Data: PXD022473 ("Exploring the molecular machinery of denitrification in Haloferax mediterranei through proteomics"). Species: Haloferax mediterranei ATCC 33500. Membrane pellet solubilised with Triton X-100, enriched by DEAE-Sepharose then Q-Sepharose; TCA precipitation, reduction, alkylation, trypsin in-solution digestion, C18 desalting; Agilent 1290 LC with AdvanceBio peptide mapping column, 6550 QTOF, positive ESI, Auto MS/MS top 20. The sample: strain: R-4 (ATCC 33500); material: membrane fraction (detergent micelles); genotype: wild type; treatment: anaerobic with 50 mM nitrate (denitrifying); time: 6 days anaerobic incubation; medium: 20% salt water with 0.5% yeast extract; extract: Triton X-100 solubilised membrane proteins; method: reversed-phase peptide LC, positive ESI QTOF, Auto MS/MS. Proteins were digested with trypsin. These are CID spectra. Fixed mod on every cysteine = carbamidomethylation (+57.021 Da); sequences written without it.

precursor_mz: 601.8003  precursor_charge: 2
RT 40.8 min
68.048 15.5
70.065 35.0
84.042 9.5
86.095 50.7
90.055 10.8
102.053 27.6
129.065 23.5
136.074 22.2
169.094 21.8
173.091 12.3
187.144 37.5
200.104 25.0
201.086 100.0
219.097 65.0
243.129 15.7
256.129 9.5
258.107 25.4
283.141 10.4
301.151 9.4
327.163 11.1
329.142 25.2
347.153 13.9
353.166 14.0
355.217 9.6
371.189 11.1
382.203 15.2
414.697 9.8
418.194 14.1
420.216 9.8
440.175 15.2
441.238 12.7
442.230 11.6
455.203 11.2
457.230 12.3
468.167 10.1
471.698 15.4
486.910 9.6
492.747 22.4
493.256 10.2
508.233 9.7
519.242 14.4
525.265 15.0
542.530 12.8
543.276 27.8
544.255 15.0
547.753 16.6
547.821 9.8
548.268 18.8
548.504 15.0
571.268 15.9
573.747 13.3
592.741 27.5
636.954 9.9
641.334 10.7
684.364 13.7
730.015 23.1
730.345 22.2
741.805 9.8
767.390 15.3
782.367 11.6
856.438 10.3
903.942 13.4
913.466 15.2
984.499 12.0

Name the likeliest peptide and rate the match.
IEQAELTAGAEA, almost certain, 99%

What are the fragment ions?
- Imm-L/I, 86.10
- y1, 90.06
- internal-AGA, 200.10
- y2-H2O, 201.09
- y2, 219.10
- internal-GAE, 258.11
- internal-TAGA, 301.15
- y4-H2O, 329.14
- y4, 347.15
- b3, 371.19
- y5, 418.19
- b4, 442.23
- y6, 519.24
- a5, 543.28
- b5, 571.27
- b6, 684.36
- b7-H2O, 767.39
- b8, 856.44
- b9, 913.47
- b10, 984.50